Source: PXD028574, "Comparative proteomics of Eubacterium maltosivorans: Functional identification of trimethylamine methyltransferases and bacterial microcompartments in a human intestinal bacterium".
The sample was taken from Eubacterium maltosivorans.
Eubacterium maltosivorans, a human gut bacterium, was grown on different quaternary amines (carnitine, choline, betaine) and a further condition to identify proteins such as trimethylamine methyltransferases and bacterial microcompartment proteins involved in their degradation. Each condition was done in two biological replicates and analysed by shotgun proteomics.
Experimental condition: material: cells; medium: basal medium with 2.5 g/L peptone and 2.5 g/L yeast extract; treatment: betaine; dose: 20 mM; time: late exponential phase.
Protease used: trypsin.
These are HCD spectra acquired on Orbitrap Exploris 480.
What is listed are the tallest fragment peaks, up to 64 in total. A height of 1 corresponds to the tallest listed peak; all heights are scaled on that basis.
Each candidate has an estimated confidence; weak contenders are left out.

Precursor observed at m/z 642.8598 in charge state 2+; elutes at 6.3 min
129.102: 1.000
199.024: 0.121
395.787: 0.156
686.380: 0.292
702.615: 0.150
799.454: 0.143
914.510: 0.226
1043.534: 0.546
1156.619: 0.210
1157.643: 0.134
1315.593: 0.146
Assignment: KIEDLPENAKK, firm, 99%
PTMs: none | Calculated mass: 1283.7085 Da | Precursor mass error: -2.7 ppm | Matched intensity: 66% | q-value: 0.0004 | Taxon: Eubacterium maltosivorans | Observed mass: 1283.705 Da
Fragment annotation:
686.380,y6
1043.534,y9
1156.619,y10
129.102,y1-18